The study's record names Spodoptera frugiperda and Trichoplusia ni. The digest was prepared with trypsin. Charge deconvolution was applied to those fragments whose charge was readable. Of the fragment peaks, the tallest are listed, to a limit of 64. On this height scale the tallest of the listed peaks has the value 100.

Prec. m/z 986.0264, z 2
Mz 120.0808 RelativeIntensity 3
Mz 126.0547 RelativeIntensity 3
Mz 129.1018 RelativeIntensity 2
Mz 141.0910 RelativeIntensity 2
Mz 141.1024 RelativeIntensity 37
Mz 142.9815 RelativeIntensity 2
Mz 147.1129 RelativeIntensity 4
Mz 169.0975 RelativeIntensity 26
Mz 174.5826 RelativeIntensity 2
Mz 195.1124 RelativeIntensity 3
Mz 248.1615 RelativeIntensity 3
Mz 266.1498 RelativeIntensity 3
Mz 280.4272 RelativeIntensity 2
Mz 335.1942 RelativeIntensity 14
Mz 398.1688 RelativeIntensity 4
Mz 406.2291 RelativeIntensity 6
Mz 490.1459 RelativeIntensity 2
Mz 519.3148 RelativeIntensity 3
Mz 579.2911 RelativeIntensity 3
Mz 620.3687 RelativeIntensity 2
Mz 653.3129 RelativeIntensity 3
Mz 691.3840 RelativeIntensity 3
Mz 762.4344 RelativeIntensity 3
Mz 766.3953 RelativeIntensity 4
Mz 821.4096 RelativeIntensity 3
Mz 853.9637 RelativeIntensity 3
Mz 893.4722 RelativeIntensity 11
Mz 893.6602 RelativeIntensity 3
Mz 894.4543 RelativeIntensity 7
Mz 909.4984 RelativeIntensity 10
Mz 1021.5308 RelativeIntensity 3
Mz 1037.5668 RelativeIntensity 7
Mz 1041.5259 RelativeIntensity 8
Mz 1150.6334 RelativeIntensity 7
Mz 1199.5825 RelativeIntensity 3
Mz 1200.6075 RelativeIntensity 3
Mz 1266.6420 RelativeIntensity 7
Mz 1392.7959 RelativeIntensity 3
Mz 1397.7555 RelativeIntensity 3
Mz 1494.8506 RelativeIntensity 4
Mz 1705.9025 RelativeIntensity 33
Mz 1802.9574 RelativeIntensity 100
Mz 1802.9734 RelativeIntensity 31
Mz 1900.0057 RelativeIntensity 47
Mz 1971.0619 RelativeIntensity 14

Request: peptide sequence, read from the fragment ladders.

A precursor at m/z 986.0264 with charge 2+ means a neutral mass of 1970.038 Da.

y ions, from the C-terminus, starting at water plus a proton (19.018):
y1 147.1129: +128.0951 = K
y2 248.1615: +101.0486 = T
y3 335.1942: +87.0327 = S
y4 406.2291: +71.0349 = A
y5 519.3148: +113.0857 = L/I
y6 620.3687: +101.0539 = T
y8 762.4344: +142.0657 = maybe A + A
y9 909.4984: +147.0640 = F
y10 1037.5668: +128.0684 = Q
y11 1150.6334: +113.0666 = L/I
y 1705.9025: +555.2691 = residues left unassigned
y 1802.9574: +97.0549 = P
y 1900.0057: +97.0483 = P
Step from the final y ion to the whole peptide (MH+): 71.04 = A

Here is the b series, read from the N-terminus and starting from a proton (1.007):
b2 169.0975: +168.0902 = a gap, perhaps A + P
b3 266.1498: +97.0523 = P
b 821.4096: +555.2598 = residues left unassigned

What the steps support is APP[555.2598]LQF[142.0657]TLASTK; they leave the rest open. L = Leu or Ile.

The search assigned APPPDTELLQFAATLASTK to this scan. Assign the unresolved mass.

- PDTEL: calculated 555.254, observed 555.2598
- AA: calculated 142.074, observed 142.0657
The peptide's calculated mass is 1970.036 Da.

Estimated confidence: 0.99
What each peak is: {"147.1129": "y1", "248.1615": "y2", "335.1942": "y3", "406.2291": "y4", "519.3148": "y5", "620.3687": "y6", "762.4344": "y8", "909.4984": "y9", "1037.5668": "y10", "1150.6334": "y11", "1705.9025": "y16", "1802.9574": "y17", "1900.0057": "y18", "169.0975": "b2", "266.1498": "b3", "821.4096": "b8", "129.1018": "y1-H2O", "893.4722": "y17-NH3++", "141.1024": "a2", "195.1124": "internal PP", "653.3129": "internal PPDTEL", "120.0808": "imm(F)"}